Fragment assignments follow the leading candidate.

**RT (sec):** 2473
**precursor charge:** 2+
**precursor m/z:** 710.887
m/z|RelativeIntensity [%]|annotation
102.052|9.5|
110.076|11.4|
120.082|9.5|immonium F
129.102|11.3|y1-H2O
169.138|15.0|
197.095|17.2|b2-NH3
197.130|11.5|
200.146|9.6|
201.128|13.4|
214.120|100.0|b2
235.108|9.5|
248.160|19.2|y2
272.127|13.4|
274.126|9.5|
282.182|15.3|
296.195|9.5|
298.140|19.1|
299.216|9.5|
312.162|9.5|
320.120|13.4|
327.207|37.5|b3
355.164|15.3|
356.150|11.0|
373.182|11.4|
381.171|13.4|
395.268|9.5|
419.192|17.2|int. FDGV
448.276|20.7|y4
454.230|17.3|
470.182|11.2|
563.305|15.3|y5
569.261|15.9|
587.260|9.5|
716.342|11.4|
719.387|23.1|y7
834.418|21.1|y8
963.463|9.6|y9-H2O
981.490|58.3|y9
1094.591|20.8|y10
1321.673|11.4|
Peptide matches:
* VNLIFDGVDTVTK (99%)
PTMs: none
Bond coverage: 8 of 12
From protein: Beta-mannosidase (MANBA, G1SZJ7)
Precursor neutral mass: 1419.759 Da

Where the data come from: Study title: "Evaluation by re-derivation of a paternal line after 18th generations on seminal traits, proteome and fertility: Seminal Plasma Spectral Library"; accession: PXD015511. Source species: Oryctolagus cuniculus. Recorded for this sample: strain: paternal line R; material: seminal plasma; extract: 1D SDS-PAGE gel slices, in-gel trypsin digest. Cleaved with trypsin. Data acquired on TripleTOF 5600.